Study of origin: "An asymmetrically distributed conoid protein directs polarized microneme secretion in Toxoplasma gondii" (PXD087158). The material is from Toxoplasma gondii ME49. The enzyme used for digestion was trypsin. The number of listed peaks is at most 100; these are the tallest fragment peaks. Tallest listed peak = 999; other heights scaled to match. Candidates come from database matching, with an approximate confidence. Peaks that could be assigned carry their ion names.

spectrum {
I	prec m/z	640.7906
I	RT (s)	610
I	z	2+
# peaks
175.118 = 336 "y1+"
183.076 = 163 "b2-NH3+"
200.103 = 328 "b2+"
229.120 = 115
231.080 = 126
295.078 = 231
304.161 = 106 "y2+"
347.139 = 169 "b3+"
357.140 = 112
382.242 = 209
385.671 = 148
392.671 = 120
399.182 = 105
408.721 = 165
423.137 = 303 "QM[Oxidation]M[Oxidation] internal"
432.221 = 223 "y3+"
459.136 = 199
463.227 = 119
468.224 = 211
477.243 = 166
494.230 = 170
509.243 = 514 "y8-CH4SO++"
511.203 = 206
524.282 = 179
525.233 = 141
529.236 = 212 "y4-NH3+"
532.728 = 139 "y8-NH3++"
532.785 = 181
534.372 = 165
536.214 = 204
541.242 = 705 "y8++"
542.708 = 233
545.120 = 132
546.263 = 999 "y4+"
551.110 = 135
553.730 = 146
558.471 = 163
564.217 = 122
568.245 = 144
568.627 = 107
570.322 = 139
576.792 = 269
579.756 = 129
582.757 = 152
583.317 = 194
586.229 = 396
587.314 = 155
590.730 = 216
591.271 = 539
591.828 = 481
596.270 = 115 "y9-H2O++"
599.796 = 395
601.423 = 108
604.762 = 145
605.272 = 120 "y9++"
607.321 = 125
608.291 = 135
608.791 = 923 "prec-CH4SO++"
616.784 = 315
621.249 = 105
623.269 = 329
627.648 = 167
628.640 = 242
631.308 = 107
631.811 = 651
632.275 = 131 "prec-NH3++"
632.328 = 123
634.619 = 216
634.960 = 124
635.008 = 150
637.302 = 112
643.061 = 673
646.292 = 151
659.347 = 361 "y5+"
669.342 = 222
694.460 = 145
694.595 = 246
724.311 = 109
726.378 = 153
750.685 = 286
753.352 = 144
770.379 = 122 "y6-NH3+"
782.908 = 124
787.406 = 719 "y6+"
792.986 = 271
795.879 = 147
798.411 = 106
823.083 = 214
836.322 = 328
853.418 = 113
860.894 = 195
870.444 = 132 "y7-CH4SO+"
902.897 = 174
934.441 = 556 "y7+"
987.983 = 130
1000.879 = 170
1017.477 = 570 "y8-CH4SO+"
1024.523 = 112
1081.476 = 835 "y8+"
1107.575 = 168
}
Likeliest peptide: AQM[Oxidation]M[Oxidation]QLNQER
Match confidence: very strong, 99%
Competing matches: none close
Matched intensity: 37%
Bond coverage: 9 of 9
From protein: Eukaryotic initiation factor-3 subunit 10, putative (TGME49_201680, S8GP08)
Organism: Toxoplasma gondii